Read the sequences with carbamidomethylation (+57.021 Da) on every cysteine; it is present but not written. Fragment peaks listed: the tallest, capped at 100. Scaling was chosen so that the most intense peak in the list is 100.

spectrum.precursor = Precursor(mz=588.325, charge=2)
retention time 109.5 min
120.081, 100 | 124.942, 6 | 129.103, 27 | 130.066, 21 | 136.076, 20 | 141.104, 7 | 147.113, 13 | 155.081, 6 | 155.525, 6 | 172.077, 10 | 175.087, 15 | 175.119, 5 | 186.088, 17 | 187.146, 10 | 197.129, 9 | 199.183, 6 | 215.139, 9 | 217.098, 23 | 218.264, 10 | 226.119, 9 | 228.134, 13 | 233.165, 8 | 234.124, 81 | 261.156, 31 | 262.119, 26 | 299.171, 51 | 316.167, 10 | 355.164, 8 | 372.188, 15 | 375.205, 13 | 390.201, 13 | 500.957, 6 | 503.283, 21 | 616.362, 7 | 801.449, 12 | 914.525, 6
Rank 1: NFINAIIENK - near certain, 99%
Molecular formula: C53H86N14O16
Calculated mass: 1174.6346 Da
Share of listed intensity explained: 69%
Backbone bonds with an ion: 7 of 9
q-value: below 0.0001
Protein: Trigger factor (tig, B4EU52)
Neutral mass: 1174.635 Da
Fragment assignments:
  120.081 Imm-F
  234.124 a2
  299.171 int. INA
  261.156 y2
  129.103 y1-H2O
  262.119 b2
  503.283 y4
  186.088 int. NA
  372.188 y3-H2O
  390.201 y3
  147.113 y1
  228.134 int. IN
  375.205 b3
  801.449 y7
  616.362 y5
  914.525 y8

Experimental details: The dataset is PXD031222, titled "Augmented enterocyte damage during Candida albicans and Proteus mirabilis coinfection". Species in the dataset: Candida albicans and Proteus mirabilis HI4320. Sample details: strain: HI4320; medium: KBM cell culture medium; treatment: none (unconditioned medium); time: 5 h. The proteins were cleaved with trypsin. Mass spectrometer used: Q Exactive HF.